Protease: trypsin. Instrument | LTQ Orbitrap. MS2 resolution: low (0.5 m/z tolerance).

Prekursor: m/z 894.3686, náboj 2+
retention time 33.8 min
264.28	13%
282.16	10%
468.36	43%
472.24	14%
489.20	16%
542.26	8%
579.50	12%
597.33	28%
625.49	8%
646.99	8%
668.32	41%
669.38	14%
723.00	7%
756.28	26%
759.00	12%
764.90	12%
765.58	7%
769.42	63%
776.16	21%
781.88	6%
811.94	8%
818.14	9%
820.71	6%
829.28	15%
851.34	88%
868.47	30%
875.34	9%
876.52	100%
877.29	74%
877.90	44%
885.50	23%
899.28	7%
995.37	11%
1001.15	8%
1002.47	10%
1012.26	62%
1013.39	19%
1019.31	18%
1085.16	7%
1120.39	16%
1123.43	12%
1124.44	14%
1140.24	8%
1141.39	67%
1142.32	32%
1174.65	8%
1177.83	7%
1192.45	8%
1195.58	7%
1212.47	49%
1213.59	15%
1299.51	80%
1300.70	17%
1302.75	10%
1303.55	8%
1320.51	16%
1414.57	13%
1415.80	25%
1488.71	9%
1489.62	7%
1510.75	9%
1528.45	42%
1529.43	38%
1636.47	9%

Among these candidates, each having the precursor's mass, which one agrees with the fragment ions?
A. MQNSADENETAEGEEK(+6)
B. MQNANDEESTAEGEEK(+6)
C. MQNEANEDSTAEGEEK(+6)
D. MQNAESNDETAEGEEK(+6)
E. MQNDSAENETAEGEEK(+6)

(E)
The b and y ion matches total 16 for A, 12 for B, 12 for C, 13 for D and 19 for E.

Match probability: 0.99
What each peak is: y12 (1299.51) | y10 (1141.39) | y7 (769.42) | y9 (1012.26) | y11 (1212.47) | y4 (468.36) | y14 (1528.45) | y6 (668.32) | y14 M+1 (1529.43) | y10 M+1 (1142.32) | y5 (597.33) | parent-H2O++ (885.50) | b7 (776.16) | y9 M+1 (1013.39) | b9 (1019.31) | y12 M+1 (1300.70) | b12 (1320.51) | b4 (489.20) | b10 (1120.39) | y11 M+1 (1213.59) | y15++ (829.28) | b4-NH3 (472.24) | y6 M+1 (669.38) | y10-NH3 (1124.44) | y13 (1414.57) | y10-H2O (1123.43) | y14++ (764.90) | y9-NH3 (995.37) | y2 (282.16) | b6 (646.99) | y11-NH3 (1195.58)